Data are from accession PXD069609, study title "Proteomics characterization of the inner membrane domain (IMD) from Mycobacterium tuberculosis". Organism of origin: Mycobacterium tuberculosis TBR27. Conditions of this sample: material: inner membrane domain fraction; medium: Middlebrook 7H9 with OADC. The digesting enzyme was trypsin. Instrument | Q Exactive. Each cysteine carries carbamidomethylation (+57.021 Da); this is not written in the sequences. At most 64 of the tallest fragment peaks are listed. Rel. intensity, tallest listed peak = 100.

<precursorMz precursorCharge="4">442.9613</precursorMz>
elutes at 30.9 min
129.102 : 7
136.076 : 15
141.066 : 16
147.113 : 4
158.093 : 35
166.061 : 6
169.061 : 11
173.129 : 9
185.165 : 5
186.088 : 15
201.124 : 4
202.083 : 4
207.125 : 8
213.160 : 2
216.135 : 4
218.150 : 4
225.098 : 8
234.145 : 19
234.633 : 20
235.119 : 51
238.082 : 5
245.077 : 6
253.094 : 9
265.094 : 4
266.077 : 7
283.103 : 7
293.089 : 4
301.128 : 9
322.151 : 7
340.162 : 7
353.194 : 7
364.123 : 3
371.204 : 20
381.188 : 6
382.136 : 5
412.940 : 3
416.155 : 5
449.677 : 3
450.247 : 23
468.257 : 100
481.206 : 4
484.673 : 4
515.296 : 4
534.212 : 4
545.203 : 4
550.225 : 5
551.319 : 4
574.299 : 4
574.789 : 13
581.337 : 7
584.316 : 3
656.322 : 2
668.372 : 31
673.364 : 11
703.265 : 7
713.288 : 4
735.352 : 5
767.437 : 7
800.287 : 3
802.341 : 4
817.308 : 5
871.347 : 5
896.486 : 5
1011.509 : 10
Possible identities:
1) NANSAYHDEVSLPHSK	confident, 99%
Chemical formula: C75H113N23O27 | Calculated monoisotopic mass: 1767.8176 Da | Precursor error: -0.9 ppm | Bond coverage: 13 of 15 | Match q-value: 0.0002 | Protein match: Small ribosomal subunit protein uS8 (rpsH, P9WH27) | Protein positions: 16-31 | Species: Mycobacterium tuberculosis | Measured neutral mass: 1767.816 Da | Residues the ladder does not order: N1-A2, S4-A5
Annotation: y4 (468.257), internal PH (235.119), a2 (158.093), y6 (668.372), y4-H2O (450.247), y3 (371.204), y4++ (234.633), y2 (234.145), b2 (186.088), imm Y (136.076), y10++ (574.789), b2-NH3 (169.061), y9 (1011.509), internal YH (301.128), internal SL-CO (173.129), internal HD (253.094), internal HS (225.098), internal PH-CO (207.125), internal PHS (322.151), b3-NH3 (283.103), y1-H2O (129.102), y7 (767.437), y5 (581.337), y3-H2O (353.194), internal DE (245.077), y13++ (735.352), internal HDE (382.136), y8 (896.486), internal YHD (416.155), y1 (147.113), internal NS (202.083), internal HDEV (481.206), y2-H2O (216.135), internal YHDE (545.203), internal SL (201.124), internal HDE-H2O (364.123), y11++ (656.322)